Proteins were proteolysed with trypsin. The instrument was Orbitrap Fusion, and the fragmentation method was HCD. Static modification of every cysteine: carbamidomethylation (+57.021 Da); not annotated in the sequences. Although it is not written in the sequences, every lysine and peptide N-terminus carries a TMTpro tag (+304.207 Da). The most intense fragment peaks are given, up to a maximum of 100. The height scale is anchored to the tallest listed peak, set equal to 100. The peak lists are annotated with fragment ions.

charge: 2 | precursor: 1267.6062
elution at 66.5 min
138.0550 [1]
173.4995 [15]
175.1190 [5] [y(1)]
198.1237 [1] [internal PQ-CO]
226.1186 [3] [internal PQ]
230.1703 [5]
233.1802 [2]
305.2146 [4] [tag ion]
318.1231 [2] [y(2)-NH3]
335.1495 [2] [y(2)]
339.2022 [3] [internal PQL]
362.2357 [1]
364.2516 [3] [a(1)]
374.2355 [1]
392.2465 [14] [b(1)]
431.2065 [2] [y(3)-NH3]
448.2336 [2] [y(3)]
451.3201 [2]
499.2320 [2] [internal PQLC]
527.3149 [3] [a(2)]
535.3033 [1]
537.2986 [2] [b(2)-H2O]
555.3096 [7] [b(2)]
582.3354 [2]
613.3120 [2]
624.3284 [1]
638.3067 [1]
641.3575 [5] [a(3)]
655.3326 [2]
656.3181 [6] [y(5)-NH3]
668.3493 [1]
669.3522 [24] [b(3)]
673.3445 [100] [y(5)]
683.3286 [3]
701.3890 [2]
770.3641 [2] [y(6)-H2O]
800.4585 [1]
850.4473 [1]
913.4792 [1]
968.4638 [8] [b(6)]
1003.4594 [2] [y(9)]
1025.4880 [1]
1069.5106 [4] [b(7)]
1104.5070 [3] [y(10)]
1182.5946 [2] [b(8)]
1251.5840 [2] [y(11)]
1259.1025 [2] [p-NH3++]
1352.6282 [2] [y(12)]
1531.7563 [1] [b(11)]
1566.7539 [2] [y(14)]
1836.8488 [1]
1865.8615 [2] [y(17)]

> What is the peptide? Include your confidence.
{"SYNPSDTITFTGTGDPQLCR": 0.99}

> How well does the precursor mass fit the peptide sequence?
A theoretical m/z of 1267.6113 puts the error at -4.0 ppm.

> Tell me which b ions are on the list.
b1, b2, b3, b6, b7, b8 and b11.

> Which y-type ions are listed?
y1, y2, y3, y5, y9, y10, y11, y12, y14 and y17.

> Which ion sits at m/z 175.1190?
Ion: y(1). m/z: 175.1190. Corresponds to the last residue (R), charge 1+.